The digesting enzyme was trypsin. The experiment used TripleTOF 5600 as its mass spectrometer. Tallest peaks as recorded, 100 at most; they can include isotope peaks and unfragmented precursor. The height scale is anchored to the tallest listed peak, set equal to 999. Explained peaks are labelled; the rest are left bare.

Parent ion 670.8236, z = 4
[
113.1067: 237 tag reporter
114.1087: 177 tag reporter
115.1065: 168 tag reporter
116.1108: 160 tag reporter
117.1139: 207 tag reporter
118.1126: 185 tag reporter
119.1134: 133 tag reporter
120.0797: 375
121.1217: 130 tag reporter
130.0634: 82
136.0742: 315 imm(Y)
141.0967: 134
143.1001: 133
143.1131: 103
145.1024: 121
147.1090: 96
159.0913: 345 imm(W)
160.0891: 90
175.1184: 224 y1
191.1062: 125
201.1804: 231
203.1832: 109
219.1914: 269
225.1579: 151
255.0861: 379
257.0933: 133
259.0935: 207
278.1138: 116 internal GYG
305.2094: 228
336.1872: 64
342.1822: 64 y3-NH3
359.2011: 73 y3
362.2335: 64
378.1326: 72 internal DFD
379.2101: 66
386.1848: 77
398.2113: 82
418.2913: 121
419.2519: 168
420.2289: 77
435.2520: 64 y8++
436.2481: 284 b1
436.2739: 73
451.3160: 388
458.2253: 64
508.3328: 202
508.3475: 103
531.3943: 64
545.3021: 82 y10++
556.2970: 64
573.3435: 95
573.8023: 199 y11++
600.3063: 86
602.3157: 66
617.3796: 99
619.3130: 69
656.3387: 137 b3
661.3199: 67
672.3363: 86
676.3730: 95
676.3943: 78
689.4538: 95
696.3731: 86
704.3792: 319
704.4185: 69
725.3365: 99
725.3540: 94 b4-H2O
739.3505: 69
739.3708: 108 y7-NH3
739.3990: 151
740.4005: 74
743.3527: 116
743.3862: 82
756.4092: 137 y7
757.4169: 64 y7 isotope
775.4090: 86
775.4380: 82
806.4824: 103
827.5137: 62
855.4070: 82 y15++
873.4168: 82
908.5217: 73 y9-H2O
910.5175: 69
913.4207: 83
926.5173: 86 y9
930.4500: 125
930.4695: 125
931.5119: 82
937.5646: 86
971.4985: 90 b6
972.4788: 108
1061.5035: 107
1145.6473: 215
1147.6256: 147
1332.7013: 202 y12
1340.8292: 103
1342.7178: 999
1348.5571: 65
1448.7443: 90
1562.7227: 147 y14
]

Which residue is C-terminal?
Arginine (R)

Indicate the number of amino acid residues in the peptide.
It has 21 residues.

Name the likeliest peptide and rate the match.
[iTRAQ8plex]-MYGSLDFDDWGYGIPSGRPSR 99%

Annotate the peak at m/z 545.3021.
That's y10++ at m/z 545.3021, in other words the last 10 residues (YGIPSGRPSR), charge 2+.

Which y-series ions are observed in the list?
y1, y3, y7, y8, y9, y10, y11, y12, y14 and y15.

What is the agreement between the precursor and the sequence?
theoretical_mz=670.8246; error=-1.5 ppm.

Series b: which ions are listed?
b1, b3 and b6.